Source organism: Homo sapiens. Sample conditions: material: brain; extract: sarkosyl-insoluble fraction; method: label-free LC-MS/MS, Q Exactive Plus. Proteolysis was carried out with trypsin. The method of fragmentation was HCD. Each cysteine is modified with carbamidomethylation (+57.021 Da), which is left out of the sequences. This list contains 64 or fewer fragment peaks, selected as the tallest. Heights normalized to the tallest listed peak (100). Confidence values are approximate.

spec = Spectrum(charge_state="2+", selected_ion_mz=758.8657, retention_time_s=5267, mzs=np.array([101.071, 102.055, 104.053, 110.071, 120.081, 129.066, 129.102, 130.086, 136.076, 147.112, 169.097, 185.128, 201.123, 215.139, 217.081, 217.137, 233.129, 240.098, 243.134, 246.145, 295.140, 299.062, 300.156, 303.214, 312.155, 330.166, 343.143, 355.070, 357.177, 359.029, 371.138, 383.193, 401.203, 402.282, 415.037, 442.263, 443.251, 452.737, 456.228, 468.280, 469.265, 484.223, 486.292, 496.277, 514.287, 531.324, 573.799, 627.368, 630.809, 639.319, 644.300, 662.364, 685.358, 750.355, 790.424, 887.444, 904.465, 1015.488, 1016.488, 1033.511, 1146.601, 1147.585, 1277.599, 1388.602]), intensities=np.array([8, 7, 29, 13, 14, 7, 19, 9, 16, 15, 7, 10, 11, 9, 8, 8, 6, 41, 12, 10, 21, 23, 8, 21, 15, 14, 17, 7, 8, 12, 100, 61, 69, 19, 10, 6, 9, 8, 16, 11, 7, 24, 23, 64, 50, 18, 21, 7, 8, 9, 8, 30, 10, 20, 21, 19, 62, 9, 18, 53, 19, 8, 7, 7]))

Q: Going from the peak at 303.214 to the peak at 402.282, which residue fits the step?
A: The gap comes to 99.068. The residue that fits is valine (V), residue mass 99.068.

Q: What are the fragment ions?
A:
371.138,b3
904.465,y7
1033.511,y8
240.098,b2
662.364,y5
104.053,imm(M)
484.223,b4
573.799,y9(2+)
790.424,y6
303.214,y2
750.355,prec-NH3(2+)
129.102,y1-H2O
402.282,y3
1146.601,y9
887.444,y7-NH3
1016.488,y8-NH3
531.324,y4
343.143,a3
456.228,a4
147.112,y1
243.134,internal LE
130.086,y1-NH3
215.139,internal LE-CO
639.319,y10(2+)
357.177,internal LEN
452.737,y7(2+)
630.809,y10-NH3(2+)
101.071,imm(Q)
102.055,imm(E)

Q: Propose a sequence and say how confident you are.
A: (pyro)-QQMLENQMEVRK, probability 99%

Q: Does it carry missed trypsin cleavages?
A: Uncut after R11; total 1.

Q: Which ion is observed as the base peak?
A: Identity of m/z 371.138: b3 - the first 3 residues (QQM), charge 1+.